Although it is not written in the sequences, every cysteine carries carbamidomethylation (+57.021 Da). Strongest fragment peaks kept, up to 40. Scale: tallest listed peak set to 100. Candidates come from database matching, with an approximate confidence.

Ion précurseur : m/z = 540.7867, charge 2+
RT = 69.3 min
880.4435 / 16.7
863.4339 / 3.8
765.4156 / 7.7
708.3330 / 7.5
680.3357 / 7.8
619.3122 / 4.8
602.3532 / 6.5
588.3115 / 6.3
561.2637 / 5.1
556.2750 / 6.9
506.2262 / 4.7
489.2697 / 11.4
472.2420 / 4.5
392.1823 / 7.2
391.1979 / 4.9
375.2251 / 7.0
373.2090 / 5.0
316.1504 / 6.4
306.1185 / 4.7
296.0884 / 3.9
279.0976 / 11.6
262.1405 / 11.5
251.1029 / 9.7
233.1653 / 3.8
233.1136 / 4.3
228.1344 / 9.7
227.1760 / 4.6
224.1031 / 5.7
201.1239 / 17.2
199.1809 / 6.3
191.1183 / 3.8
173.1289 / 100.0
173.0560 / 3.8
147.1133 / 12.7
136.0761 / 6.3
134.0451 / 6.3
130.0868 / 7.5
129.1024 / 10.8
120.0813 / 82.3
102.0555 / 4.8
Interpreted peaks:
| m/z | ion |
|---|---|
| 147.11 | y1 |
| 262.14 | y2 |
| 375.23 | y3 |
| 489.27 | y4 |
| 602.35 | y5 |
| 765.42 | y6 |
| 880.44 | y7 |
| 201.12 | b2 |
| 316.15 | b3 |
| 129.10 | y1-H2O |
| 130.09 | y1-NH3 |
| 472.24 | y4-NH3 |
| 173.13 | a2 |
| 228.13 | LN internal |
| 251.10 | DY-CO internal |
| 279.10 | DY internal |
| 391.20 | YLN internal |
| 392.18 | LDY internal |
| 506.23 | DYLN internal |
| 136.08 | immonium Y |
Top candidate: SLDYLNLDK
Certainty: 0.99
Not ruled out: nothing close
PTMs: none | Formula: C48H77N11O17 | Calculated mass: 1079.5499 Da | Mass error: +8.3 ppm | Explained intensity: 60% | Protein's organism: Homo sapiens | Precursor neutral mass: 1079.559 Da

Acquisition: Taxonomy: Homo sapiens. Conditions of this sample: material: T lymphocyte nuclei; extract: TiO2 phosphopeptide enrichment; silac mix: resting vs IL-2 stimulated 5 min. Proteins were proteolysed with trypsin. Fragment ions were generated by HCD.